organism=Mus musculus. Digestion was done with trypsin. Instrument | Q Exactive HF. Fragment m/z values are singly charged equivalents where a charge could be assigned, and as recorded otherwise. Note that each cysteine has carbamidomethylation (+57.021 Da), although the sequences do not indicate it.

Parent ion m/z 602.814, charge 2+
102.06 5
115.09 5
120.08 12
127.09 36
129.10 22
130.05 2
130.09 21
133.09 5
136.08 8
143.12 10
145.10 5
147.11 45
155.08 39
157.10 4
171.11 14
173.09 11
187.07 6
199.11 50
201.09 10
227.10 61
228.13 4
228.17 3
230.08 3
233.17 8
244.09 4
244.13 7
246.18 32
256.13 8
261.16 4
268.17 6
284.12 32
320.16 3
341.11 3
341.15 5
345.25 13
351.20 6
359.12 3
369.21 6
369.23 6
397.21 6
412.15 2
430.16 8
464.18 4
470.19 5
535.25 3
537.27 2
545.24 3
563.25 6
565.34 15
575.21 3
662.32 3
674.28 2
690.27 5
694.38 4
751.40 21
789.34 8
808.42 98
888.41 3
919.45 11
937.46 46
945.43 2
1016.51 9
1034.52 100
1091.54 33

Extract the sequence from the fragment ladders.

Since the precursor at m/z 602.814 has charge 2+, its neutral mass is 1203.613 Da.

From the C-terminus, the y series, with water plus one proton (19.018) as its origin:
y1 147.11: +128.09 = K
y2 246.18: +99.07 = V
y3 345.25: +99.07 = V
y5 565.34: +220.09 = maybe G + Y; order not shown
y6 694.38: +129.04 = E
y7 751.40: +57.02 = G
y8 808.42: +57.02 = G
y9 937.46: +129.04 = E
y10 1034.52: +97.06 = P
y11 1091.54: +57.02 = G
The whole peptide (MH+) lies 113.08 above the last y ion, matching L/I

With a proton (1.007) as the starting point, the b ladder from the N-terminus reads:
b2 171.11: +170.10 = maybe A + V, or G + L/I; order not shown
b3 268.17: +97.06 = P
b4 397.21: +129.04 = E

What the steps support is LGPEGGE[220.09 Da]VVK; they leave the rest open. L = Leu or Ile.

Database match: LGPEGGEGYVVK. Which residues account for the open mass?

220.09 = GY (calculated 220.085)
Total: 1203.614 Da calculated, 1203.613 Da from the precursor.

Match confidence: 99%
Peak labels: 102.06 (immonium E), 127.09 (GP-CO internal), 129.10 (y1-H2O), 130.09 (y1-NH3), 136.08 (immonium Y), 143.12 (a2), 147.11 (y1), 155.08 (GP internal), 171.11 (b2), 187.07 (EG internal), 199.11 (PE-CO internal), 227.10 (PE internal), 228.17 (y2-H2O), 244.09 (EGG internal), 246.18 (y2), 268.17 (b3), 284.12 (GPE internal), 320.16 (GYV internal), 341.15 (GPEG internal), 345.25 (y3), 369.21 (a4), 397.21 (b4), 470.19 (PEGGE internal), 537.27 (y11-H2O^2), 565.34 (y5), 694.38 (y6), 751.40 (y7), 808.42 (y8), 919.45 (y9-H2O), 937.46 (y9), 1016.51 (y10-H2O), 1034.52 (y10), 1091.54 (y11)